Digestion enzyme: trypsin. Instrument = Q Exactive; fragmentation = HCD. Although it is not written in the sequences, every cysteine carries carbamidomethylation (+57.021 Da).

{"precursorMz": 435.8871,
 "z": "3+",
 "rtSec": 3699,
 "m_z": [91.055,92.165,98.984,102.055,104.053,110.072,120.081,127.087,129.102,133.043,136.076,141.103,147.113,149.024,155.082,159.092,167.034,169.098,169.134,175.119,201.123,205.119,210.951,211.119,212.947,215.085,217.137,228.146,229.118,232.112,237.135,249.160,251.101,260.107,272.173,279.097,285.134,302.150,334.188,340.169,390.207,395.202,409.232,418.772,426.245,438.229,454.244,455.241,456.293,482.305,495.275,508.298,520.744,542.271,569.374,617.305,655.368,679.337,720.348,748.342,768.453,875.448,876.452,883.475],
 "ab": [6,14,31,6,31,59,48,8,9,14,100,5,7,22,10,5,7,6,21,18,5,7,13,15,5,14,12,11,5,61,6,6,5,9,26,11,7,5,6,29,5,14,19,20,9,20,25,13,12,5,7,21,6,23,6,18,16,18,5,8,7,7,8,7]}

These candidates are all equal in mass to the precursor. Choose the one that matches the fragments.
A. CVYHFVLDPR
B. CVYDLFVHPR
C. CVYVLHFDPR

CVYDLFVHPR, candidate B. Ion types: b and y; matched: 4 for A, 9 for B and 4 for C.

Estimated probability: 0.99
Fragment matches: 110.072 (immonium H), 120.081 (immonium F), 133.043 (a1), 136.076 (immonium Y), 175.119 (y1), 201.123 (internal-DL-CO), 205.119 (y3++), 229.118 (internal-DL), 232.112 (a2), 237.135 (internal-VH), 251.101 (internal-YD-CO), 260.107 (b2), 272.173 (y2), 279.097 (internal-YD), 334.188 (internal-VHP), 409.232 (y3), 508.298 (y4), 655.368 (y5), 768.453 (y6), 883.475 (y7)